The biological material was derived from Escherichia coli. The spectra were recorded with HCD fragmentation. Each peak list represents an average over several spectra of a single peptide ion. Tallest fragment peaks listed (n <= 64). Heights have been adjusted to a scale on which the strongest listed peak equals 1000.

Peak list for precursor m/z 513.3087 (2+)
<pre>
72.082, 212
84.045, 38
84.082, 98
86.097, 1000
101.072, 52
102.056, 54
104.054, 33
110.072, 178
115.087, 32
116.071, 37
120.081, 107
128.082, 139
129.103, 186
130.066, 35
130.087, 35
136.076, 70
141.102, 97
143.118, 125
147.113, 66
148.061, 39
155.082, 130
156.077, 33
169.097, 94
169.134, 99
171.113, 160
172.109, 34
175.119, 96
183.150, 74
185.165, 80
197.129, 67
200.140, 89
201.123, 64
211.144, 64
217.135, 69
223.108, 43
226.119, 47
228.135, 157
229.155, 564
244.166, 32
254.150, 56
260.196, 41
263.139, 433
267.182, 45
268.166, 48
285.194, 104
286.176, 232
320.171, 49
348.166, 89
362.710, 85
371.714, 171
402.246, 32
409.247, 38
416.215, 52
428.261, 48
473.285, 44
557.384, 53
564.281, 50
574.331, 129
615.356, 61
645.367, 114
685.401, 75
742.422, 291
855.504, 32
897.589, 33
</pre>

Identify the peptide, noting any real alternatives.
{"IGLPATALNR": "99%"}

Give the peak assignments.
immonium L/I 86.097 | a2 143.118 | b2 171.113 | y1 175.119 | internal GLP 268.166 | internal TAL 286.176 | y7-H2O++ 362.710 | y7++ 371.714 | y3 402.246 | y8++ 428.261 | y4 473.285 | y5 574.331 | y6 645.367 | y7 742.422 | y8 855.504

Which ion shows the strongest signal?
The signal at m/z 86.097 is annotated immonium L/I: the immonium ion of leucine or isoleucine.

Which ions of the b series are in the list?
b2.